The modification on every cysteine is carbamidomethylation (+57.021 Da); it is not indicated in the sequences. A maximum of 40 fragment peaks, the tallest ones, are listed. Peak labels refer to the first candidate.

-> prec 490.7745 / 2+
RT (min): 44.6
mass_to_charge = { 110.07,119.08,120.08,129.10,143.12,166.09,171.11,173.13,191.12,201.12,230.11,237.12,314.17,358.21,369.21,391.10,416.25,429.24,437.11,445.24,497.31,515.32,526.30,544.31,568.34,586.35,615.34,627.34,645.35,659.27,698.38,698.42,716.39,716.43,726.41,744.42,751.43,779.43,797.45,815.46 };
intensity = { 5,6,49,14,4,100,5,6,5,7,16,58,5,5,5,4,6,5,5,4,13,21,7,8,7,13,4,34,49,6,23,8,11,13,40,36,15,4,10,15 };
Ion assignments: y1 +F (166.09); y2 +A (237.12); y7 (751.43); b2 +TQ (230.11); b3 +K (358.21); b4 +S (445.24); b5 +V (544.31); b6 +T (645.35); b7 +V (744.42); b8 +A (815.46); b5-H2O (526.30); b6-H2O (627.34); b6-H2O²⁺ (314.17); b7-H2O (726.41); b8-H2O (797.45); a7 (716.43); int VA-CO (143.12); int VA (171.11); int VT-CO (173.13); int VT (201.12); int KSVT (416.25); imm(F) (120.08)
Likeliest peptide: TQKSVTVAF (near certain, 99%)
Modified residues: none
Formula: C44H73N11O14
Monoisotopic mass: 979.5338 Da
Precursor mass error: +0.6 ppm
Backbone bonds with an ion: 7 of 8
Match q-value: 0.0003
Source protein: DNA-binding protein SMUBP-2 (IGHMBP2, P38935)
Position in protein: 110-118

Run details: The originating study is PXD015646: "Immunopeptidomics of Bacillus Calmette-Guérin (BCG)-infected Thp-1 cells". Sample details: organism: Homo sapiens infected with Mycobacterium bovis BCG; strain: THP-1; material: macrophage-like cells (PMA-differentiated); treatment: infection with BCG-GFP; extract: HLA class I-bound peptides (W6/32 immunoprecipitation); fraction: pooled odd HPLC fractions. No digest: the peptides were measured without adding a protease. MS/MS acquired on Orbitrap Fusion Lumos.